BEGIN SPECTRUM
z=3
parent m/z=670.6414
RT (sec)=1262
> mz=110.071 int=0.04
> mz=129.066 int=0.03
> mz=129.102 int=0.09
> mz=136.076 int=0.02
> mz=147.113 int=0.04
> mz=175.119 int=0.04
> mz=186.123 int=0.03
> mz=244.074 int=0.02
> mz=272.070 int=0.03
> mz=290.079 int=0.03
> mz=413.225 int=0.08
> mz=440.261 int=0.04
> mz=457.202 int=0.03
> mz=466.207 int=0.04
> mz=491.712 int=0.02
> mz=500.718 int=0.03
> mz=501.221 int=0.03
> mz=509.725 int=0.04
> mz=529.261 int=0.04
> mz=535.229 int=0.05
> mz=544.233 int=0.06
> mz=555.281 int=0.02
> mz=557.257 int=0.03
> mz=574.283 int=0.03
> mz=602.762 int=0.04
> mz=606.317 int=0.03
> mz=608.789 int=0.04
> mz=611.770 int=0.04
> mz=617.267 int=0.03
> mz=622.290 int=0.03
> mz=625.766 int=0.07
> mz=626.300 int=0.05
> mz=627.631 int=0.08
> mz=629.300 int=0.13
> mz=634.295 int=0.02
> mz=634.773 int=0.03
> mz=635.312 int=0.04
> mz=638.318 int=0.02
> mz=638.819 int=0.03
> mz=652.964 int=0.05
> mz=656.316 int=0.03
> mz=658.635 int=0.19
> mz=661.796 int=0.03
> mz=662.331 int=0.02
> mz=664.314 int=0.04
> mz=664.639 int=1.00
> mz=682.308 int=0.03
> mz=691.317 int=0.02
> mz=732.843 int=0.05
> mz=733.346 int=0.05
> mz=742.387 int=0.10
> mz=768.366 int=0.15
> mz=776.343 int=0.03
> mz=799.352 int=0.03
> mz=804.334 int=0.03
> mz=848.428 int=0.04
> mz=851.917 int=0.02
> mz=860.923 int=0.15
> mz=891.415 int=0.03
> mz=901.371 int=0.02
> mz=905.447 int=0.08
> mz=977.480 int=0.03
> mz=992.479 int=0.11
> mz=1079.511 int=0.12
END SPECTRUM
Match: EC[Carbamidomethyl]GKAFTHSSYLTDHTR - confident
Formula: C85H128N26O29S; Calculated mass: 2008.9061 Da; Matched intensity: 70%; Bonds covered: 13 of 16; Measured neutral mass: 2008.902 Da
Peak identities:
y1	175.119
y3	413.225
y5	629.300
y6	742.387
y7	905.447
y8	992.479
y9	1079.511
y10++	608.789
y12++	732.843
y13++	768.366
y14+++	555.281
y15++	860.923
y15+++	574.283
y16+++	627.631
b2	290.079
b8++	466.207
b9++	509.725
b11++	634.773
b12++	691.317
b14++	799.352
y15-H2O++	851.917
b2-H2O	272.070
b7-H2O	776.343
b8-H2O++	457.202
b9-H2O++	500.718
b10-H2O++	544.233
b11-H2O++	625.766
b12-H2O++	682.308
p-H2O+++	664.639
internal-GK	186.123
immonium H	110.071
immonium Y	136.076
b9-H2O++ iso1	501.221
y12++ iso1	733.346

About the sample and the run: The sample: run type: standard. Frag. method: HCD. Material: synthetic peptides.